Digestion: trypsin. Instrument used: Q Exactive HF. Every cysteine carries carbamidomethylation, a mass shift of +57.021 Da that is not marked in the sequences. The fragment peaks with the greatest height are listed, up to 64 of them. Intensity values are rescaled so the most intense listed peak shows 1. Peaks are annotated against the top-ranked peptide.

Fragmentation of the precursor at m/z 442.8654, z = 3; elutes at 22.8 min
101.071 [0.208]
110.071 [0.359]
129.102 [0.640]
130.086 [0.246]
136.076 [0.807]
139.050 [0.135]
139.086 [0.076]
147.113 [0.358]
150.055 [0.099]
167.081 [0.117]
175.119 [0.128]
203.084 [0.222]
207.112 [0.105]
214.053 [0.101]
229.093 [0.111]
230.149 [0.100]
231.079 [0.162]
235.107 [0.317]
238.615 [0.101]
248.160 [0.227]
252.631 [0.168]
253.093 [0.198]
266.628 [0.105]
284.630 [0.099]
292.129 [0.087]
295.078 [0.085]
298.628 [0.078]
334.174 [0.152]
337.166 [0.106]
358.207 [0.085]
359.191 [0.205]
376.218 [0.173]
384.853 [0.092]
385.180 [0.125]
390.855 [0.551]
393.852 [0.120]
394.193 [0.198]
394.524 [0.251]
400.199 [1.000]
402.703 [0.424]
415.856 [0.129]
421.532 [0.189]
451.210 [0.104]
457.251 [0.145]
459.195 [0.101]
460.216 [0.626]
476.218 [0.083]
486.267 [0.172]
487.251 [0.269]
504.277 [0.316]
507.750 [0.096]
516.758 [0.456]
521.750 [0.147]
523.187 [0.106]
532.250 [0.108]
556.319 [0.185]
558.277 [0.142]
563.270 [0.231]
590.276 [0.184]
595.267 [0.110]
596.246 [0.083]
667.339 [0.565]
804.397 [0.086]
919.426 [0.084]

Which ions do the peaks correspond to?
y1 at 147.113 | y2 at 248.160 | y3 at 376.218 | y4 at 504.277 | y5 at 667.339 | y5²⁺ at 334.174 | y6 at 804.397 | y6²⁺ at 402.703 | y7 at 919.426 | y7²⁺ at 460.216 | y8²⁺ at 516.758 | y9²⁺ at 590.276 | y9³⁺ at 393.852 | b2 at 295.078 | b4 at 523.187 | y1-H2O at 129.102 | y1-NH3 at 130.086 | y2-H2O at 230.149 | y3-H2O at 358.207 | y3-NH3 at 359.191 | y4-H2O at 486.267 | y4-NH3 at 487.251 | y6-NH3²⁺ at 394.193 | y7-H2O²⁺ at 451.210 | y8-H2O²⁺ at 507.750 | y9-CH4SO²⁺ at 558.277 | b2-CH4SO at 231.079 | b5-CH4SO at 596.246 | precursor-CH4SO³⁺ at 421.532 | internal DH at 253.093 | internal YQ at 292.129 | immonium Q at 101.071 | immonium H at 110.071 | immonium Y at 136.076

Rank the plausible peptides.
M[+15.9949]M[+15.9949]LDHYQQTK
Estimated confidence: high